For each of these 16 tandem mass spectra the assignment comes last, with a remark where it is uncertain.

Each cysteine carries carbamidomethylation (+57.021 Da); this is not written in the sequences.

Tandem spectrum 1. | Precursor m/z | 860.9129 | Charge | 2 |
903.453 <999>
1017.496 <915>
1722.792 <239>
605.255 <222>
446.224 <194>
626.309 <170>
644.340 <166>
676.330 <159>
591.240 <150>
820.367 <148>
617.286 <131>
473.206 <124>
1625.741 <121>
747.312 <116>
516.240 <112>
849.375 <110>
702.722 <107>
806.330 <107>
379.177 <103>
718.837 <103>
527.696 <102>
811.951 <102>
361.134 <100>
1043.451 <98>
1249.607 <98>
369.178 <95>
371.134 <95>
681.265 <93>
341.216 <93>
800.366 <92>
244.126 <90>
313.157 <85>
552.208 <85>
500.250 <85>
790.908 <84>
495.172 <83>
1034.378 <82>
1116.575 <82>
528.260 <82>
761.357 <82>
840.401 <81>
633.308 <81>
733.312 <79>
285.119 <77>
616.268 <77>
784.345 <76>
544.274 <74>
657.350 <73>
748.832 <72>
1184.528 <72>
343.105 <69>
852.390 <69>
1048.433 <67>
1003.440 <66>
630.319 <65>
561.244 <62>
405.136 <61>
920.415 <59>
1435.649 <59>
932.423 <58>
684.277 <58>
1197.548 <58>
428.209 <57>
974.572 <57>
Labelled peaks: y7 at 903.453, y8 at 1017.496, b6 at 605.255, y5-NH3 at 626.309, internal-SSGE at 361.134, b8-H2O at 800.366, y8-H2O++ at 500.250, y9 at 1116.575, precursor-NH3++ at 852.390
Best match: LSSGEMVNPYPIEER, tentative, 60%

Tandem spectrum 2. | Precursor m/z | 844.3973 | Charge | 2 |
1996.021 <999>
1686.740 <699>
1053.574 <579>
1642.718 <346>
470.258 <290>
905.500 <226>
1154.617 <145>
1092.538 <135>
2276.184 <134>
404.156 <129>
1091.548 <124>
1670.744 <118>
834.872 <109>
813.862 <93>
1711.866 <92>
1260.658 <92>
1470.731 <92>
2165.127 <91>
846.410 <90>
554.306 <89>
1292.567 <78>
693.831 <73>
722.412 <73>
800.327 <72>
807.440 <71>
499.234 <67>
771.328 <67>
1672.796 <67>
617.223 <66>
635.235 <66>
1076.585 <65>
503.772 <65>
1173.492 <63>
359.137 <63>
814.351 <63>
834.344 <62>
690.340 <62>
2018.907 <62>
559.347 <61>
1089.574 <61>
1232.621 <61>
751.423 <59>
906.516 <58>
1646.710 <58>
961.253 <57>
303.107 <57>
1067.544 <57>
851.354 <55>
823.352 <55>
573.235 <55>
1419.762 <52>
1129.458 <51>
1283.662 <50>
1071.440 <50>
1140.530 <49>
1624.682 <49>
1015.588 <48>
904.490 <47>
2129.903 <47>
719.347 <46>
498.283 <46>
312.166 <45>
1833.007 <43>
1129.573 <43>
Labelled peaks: y9 at 1053.574, y8-NH3++ at 470.258, y10 at 1154.617, y6 at 722.412, b6-H2O at 617.223, b6 at 635.235, y5 at 559.347, b10 at 1129.458, y11 at 1283.662
Best match: EAGM[Oxidation]ETPSFYSALLR, fairly confident, 90%

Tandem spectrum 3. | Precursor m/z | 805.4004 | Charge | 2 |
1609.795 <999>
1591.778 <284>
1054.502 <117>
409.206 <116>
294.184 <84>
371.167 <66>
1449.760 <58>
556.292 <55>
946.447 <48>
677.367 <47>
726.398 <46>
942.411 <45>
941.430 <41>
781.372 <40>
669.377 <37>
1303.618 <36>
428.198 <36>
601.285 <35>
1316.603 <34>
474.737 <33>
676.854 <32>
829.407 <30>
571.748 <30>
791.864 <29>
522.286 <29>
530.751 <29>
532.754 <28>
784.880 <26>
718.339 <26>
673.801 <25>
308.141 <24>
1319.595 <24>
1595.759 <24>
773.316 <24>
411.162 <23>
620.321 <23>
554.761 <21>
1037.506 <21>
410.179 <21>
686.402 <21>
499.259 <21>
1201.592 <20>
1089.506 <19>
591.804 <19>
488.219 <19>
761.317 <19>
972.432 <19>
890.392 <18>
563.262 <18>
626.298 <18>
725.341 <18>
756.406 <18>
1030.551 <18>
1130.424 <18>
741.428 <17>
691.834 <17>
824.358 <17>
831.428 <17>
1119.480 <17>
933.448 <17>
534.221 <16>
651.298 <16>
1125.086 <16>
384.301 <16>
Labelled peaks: precursor at 1609.795, y8 at 1054.502, y3 at 409.206, y2 at 294.184, y12 at 1449.760, b5 at 556.292, y7 at 941.430, b6 at 669.377, b4 at 428.198, b11 at 1316.603, y11++ at 676.854, b7 at 829.407, y4 at 522.286, y10++ at 620.321, b4-H2O at 410.179, b10 at 1201.592, y9++ at 591.804, internal-CVLD at 488.219
Best match: CPIGKLCCVLDFK, confident, 99%

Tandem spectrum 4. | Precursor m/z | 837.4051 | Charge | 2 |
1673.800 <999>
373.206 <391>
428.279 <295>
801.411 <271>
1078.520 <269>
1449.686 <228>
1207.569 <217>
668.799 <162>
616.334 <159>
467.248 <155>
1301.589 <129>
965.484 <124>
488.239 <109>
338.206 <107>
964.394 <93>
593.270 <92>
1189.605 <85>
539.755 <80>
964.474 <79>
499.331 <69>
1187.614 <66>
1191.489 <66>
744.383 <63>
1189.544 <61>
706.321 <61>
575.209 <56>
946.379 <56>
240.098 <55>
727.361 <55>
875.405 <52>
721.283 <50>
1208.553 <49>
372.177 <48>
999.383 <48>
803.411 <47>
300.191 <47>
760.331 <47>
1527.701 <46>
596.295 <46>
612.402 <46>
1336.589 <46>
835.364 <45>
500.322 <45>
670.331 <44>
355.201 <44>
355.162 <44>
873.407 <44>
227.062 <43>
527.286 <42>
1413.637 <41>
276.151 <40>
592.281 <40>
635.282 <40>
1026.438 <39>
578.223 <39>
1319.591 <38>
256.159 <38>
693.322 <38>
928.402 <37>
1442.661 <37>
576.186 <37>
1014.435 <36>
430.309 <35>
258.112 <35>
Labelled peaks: precursor at 1673.800, y3 at 373.206, y7 at 801.411, y9 at 1078.520, y12 at 1449.686, y10 at 1207.569, y11++ at 668.799, y5 at 616.334, b4 at 467.248, b11 at 1301.589, y4 at 488.239, b3 at 338.206, y9++ at 539.755, y8 at 964.474, y6 at 744.383, y10-H2O at 1189.544, y6-NH3 at 727.361, internal-LEE at 372.177, b13 at 1527.701, b5 at 596.295, y11 at 1336.589, y3-H2O at 355.201, b7 at 873.407, y2 at 276.151, y11-NH3 at 1319.591, b6-NH3 at 693.322
Best match: [Gln->pyro-Glu]-QILEENYGQKDPEK, confident, 99%

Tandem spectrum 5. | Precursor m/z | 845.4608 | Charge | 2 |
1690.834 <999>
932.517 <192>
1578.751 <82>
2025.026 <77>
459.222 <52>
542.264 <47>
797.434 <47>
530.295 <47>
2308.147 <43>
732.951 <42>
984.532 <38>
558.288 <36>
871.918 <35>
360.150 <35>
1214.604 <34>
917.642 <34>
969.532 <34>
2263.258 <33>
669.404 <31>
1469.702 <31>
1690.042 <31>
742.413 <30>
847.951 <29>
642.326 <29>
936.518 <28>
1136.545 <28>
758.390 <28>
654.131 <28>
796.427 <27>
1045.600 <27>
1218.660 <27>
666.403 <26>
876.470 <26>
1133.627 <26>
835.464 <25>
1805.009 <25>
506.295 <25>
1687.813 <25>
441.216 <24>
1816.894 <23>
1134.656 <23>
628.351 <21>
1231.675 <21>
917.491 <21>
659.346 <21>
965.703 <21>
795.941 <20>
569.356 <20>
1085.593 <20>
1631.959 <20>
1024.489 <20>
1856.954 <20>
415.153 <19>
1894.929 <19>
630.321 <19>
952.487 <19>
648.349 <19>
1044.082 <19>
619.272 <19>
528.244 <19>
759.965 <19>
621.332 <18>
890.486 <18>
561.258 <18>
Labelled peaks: y8 at 932.517, b4 at 459.222, a5 at 530.295, b5 at 558.288, y9 at 1045.600, y7 at 835.464, b4-H2O at 441.216
Best match: VPFDVSLPAIFSLER, fairly confident, 90%

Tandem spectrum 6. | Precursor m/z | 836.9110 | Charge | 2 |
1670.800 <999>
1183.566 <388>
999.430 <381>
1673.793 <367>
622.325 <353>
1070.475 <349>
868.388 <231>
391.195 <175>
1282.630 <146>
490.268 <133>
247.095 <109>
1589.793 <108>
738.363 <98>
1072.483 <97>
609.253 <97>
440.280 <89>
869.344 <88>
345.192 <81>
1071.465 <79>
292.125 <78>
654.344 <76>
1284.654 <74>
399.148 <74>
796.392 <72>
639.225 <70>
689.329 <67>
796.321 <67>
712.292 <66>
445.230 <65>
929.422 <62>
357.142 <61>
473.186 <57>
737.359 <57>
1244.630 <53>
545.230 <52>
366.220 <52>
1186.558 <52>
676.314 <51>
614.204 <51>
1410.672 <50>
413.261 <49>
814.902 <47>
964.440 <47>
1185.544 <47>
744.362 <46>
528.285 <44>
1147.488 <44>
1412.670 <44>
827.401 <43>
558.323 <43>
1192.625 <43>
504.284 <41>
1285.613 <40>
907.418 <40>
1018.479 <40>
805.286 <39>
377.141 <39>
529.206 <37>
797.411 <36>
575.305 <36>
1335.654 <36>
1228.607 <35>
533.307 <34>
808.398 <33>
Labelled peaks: y10 at 1183.566, y8 at 999.430, y5 at 622.325, y9 at 1070.475, y7 at 868.388, b3 at 391.195, y11 at 1282.630, b4 at 490.268, y6 at 737.359, y12 at 1410.672
Best match: VYQVLAMMDFNSVR, confident, 99%

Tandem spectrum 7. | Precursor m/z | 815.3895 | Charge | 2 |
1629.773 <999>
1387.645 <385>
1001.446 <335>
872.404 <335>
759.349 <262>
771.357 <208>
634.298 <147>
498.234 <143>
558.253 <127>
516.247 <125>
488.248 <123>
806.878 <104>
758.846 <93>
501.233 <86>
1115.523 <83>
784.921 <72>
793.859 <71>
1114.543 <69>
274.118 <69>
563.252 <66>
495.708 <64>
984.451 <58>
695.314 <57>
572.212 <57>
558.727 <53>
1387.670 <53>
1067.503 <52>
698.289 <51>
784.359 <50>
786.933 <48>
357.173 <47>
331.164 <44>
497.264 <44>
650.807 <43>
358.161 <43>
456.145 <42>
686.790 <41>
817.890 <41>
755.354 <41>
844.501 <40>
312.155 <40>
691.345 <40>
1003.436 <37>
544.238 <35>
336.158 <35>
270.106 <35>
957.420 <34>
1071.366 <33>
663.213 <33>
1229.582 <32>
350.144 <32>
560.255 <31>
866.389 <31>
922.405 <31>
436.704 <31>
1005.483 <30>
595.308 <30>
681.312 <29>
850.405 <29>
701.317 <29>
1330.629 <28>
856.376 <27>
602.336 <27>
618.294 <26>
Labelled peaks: precursor at 1629.773, y11 at 1387.645, y8 at 1001.446, y7 at 872.404, y6 at 771.357, y5 at 634.298, b4-H2O at 498.234, b4 at 516.247, a4 at 488.248, precursor-NH3++ at 806.878, y12++ at 758.846, y8++ at 501.233, y9 at 1114.543, internal-SW at 274.118, y4 at 563.252, b9 at 1067.503, y10++ at 650.807, b3-H2O at 312.155, y7++ at 436.704
Best match: IESWLETHAMQER, confident, 99%

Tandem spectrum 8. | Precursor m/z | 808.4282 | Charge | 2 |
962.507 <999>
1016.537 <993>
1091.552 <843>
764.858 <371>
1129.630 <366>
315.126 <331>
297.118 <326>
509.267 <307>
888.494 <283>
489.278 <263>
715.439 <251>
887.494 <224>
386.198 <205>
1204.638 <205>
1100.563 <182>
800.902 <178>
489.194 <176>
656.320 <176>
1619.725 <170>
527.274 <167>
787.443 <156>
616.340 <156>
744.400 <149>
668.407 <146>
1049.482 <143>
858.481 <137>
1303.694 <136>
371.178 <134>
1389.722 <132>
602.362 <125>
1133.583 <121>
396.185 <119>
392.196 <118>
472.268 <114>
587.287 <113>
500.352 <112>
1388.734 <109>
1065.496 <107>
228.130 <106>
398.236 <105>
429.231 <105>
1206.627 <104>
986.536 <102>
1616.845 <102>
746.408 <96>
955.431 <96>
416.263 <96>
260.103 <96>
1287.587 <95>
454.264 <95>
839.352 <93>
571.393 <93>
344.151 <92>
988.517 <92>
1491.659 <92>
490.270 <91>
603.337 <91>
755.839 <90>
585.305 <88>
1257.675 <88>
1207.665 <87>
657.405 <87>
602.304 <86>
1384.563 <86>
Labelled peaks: y8 at 1016.537, y9 at 1129.630, y7 at 887.494, y11 at 1388.734, b2 at 228.130, y3 at 416.263, y10 at 1257.675, y5 at 657.405
Best match: VQMQLETELQQLR, confident, 99%

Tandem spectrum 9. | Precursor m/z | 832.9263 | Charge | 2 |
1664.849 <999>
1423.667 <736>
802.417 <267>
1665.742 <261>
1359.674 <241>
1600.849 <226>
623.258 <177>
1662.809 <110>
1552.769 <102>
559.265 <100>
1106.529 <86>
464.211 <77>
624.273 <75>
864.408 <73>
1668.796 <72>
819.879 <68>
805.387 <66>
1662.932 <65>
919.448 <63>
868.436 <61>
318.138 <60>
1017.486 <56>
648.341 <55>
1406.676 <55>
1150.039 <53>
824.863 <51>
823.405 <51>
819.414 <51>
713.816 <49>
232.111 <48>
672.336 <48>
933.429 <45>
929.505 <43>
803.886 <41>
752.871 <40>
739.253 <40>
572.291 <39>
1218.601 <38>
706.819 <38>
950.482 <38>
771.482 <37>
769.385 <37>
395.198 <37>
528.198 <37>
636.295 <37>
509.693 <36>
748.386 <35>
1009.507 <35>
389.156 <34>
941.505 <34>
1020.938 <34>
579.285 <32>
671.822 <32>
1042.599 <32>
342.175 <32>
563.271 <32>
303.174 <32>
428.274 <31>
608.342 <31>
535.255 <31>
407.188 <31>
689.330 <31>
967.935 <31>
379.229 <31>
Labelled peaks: precursor at 1664.849, y12 at 1423.667, y12-CH4SO at 1359.674, y5 at 623.258, y5-CH4SO at 559.265, y9 at 1106.529, y7 at 864.408, b8 at 929.505, b9 at 1042.599, b4-NH3 at 379.229
Best match: LKPGYLEQLPGM[Oxidation]M[Oxidation]R, fairly confident, 85%

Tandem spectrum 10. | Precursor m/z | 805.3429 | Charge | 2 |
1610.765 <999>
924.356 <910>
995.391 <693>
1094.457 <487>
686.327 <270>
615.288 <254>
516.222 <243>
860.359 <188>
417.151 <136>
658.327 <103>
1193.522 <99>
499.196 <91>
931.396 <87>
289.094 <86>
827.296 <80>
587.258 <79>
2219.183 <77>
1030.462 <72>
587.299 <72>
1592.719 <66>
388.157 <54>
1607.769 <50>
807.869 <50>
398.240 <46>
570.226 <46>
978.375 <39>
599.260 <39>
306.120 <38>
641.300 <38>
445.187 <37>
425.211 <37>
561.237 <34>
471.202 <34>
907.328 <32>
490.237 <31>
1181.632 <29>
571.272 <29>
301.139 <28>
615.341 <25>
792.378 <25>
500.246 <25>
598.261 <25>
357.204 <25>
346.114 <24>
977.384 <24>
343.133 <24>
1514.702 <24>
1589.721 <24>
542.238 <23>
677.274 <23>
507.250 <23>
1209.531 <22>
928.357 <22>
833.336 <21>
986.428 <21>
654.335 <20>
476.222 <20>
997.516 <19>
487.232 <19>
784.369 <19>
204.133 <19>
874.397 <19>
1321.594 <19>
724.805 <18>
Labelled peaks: y8 at 924.356, y9 at 995.391, y10 at 1094.457, b7 at 686.327, b6 at 615.288, b5 at 516.222, y8-CH4SO at 860.359, b4 at 417.151, a7 at 658.327, y11 at 1193.522, b5-NH3 at 499.196, y9-CH4SO at 931.396, b3 at 289.094, y7 at 827.296, y10-CH4SO at 1030.462, a6 at 587.299, internal-QVVA at 398.240, y9-NH3 at 978.375, internal-GCQV at 445.187, y8-NH3 at 907.328, b6-NH3 at 598.261, internal-GCQ at 346.114, y9-H2O at 977.384, internal-CQVV at 487.232, y12 at 1321.594
Best match: AGCQVVAPSDMM[Oxidation]DGR, tentative, 50% / AGCQVVAPSDM[Oxidation]MDGR, tentative, 40%
The doubt is over which residue is modified.

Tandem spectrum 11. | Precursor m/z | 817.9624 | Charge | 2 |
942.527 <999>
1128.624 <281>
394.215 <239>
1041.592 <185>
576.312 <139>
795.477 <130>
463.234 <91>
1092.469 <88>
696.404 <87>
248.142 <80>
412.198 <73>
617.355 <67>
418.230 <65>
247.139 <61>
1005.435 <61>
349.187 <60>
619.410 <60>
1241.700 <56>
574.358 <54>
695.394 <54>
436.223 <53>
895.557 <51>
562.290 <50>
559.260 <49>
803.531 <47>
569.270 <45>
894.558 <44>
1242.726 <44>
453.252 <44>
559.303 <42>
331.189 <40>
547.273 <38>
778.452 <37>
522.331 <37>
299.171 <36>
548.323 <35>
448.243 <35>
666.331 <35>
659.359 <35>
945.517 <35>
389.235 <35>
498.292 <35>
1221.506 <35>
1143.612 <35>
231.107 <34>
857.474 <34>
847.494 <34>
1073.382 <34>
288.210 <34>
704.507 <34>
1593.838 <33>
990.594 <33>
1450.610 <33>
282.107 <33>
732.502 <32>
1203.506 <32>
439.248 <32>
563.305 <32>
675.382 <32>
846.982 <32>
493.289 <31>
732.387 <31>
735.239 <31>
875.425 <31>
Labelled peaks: y8 at 942.527, y10 at 1128.624, b3 at 394.215, y9 at 1041.592, b5-H2O at 576.312, y5 at 617.355, b2 at 247.139, y11 at 1241.700, b6-H2O at 675.382, y6 at 732.387
Best match: VFFLSVPLDSILER, confident, 99%

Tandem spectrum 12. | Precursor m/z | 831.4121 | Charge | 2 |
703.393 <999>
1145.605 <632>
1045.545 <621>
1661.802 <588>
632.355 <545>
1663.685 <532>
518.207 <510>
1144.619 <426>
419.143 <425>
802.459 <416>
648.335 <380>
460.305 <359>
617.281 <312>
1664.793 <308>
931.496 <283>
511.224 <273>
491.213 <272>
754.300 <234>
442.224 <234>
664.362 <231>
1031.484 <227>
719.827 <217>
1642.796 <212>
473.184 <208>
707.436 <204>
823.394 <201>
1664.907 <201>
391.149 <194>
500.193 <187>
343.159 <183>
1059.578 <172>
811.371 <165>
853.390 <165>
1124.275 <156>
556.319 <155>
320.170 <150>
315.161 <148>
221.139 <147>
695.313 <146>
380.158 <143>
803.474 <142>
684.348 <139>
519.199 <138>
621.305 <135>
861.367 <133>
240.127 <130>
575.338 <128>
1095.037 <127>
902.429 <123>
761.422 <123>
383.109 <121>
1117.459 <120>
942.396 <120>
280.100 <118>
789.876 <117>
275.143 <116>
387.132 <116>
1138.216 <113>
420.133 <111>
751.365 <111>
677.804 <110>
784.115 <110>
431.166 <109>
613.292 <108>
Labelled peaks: y7 at 703.393, y10 at 1045.545, precursor at 1661.802, y6 at 632.355, b5 at 518.207, y11 at 1144.619, b4 at 419.143, y8 at 802.459, y4 at 460.305, b6 at 617.281, y9 at 931.496, internal-EVVN at 442.224, b5-H2O at 500.193, internal-VNE at 343.159, y5 at 575.338, b9-NH3 at 942.396
Best match: SSDEVVNEVAGDILSK, confident, 99%

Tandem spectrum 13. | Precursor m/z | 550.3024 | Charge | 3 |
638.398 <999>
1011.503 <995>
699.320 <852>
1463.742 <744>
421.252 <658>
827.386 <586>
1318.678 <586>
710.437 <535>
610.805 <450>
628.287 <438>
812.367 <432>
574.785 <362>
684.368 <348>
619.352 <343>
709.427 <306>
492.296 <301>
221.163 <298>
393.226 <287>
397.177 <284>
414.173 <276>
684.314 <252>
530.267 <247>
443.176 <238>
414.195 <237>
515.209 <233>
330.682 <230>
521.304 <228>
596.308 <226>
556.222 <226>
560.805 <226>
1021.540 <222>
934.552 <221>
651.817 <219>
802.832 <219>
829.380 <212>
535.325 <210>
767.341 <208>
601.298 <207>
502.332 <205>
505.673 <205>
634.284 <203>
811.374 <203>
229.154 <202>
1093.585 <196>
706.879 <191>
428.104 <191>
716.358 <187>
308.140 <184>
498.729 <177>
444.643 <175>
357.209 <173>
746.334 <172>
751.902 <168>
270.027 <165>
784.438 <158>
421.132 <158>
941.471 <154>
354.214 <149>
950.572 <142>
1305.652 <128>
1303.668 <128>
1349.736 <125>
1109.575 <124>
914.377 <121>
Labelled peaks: y6 at 638.398, b10 at 1011.503, b7 at 699.320, internal-HAVL at 421.252, b8 at 827.386, b13 at 1318.678, b6 at 628.287, b11++ at 574.785, y12++ at 619.352, y7 at 709.427, internal-PEDT at 443.176, b8++ at 414.195, b12-H2O++ at 601.298, b15++ at 751.902, y9 at 950.572
Best match: KGPEDTAQLAHAVLAK, confident, 99%

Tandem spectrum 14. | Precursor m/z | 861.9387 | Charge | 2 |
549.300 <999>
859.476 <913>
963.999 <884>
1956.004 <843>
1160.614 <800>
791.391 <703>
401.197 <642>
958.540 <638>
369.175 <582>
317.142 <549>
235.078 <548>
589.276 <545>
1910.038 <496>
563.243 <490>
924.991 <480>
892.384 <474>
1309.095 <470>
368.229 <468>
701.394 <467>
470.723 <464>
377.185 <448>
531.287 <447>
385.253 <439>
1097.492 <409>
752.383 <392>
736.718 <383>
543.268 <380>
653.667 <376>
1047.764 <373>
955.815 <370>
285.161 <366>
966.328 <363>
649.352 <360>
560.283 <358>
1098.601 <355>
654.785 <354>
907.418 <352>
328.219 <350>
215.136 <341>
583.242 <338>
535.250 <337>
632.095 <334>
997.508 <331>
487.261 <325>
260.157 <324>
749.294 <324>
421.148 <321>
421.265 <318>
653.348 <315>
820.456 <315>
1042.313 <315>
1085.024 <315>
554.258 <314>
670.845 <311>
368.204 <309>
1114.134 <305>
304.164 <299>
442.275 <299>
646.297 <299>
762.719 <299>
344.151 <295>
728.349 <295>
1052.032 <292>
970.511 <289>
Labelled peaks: y7 at 859.476, y10 at 1160.614, y8 at 958.540, y3-NH3 at 368.229, y3 at 385.253
Best match: AFVNMAMVMEITPLR, fairly confident, 90%

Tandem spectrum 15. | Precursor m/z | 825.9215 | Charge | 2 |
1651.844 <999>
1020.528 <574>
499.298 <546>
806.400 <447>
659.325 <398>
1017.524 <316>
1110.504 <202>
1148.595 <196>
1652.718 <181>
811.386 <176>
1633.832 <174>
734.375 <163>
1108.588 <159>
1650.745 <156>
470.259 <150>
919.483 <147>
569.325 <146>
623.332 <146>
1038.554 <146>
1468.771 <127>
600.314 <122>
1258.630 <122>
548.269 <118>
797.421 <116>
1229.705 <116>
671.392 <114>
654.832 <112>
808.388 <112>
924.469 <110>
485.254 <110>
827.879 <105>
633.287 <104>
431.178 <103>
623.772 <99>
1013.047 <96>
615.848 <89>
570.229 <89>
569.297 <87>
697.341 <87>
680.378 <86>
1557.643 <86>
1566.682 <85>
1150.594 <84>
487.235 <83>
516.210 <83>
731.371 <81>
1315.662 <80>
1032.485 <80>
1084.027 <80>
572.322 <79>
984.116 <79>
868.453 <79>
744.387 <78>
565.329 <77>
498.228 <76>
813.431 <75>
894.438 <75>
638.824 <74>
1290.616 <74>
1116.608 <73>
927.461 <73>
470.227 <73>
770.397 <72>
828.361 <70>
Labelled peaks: y9 at 1020.528, y5 at 499.298, y7 at 806.400, y6 at 659.325, y10 at 1148.595, y8 at 919.483, y11-H2O at 1258.630, b4-H2O at 485.254, y11++ at 638.824
Best match: QVFQQTLFCPGGLR, confident, 99%

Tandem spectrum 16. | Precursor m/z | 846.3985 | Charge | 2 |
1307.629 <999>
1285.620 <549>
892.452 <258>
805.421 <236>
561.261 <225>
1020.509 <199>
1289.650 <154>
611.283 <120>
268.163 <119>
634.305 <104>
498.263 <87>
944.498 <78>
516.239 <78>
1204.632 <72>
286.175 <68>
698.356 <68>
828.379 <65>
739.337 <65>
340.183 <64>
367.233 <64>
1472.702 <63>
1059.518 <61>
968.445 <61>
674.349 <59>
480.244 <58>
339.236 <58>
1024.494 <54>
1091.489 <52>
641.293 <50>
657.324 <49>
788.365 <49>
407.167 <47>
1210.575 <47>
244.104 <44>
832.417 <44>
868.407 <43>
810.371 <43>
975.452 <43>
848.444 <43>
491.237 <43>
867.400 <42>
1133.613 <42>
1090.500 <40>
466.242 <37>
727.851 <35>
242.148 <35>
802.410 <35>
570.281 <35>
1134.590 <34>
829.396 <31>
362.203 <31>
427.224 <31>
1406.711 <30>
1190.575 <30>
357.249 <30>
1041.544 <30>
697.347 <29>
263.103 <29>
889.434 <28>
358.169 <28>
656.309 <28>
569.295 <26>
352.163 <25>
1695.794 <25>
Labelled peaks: y10 at 1285.620, y10-H2O++ at 634.305, y4 at 498.263, y7 at 944.498, y8 at 1059.518, y4-H2O at 480.244, b3 at 407.167, y11-NH3++ at 727.851
Best match: YGWPEDIWFHVDK, fairly confident, 90%

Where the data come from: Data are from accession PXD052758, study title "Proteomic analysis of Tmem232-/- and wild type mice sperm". Taxon: Mus musculus. The enzyme used for digestion was trypsin. Mass spectrometer: timsTOF Pro. Charge deconvolution was applied to those fragments whose charge was readable.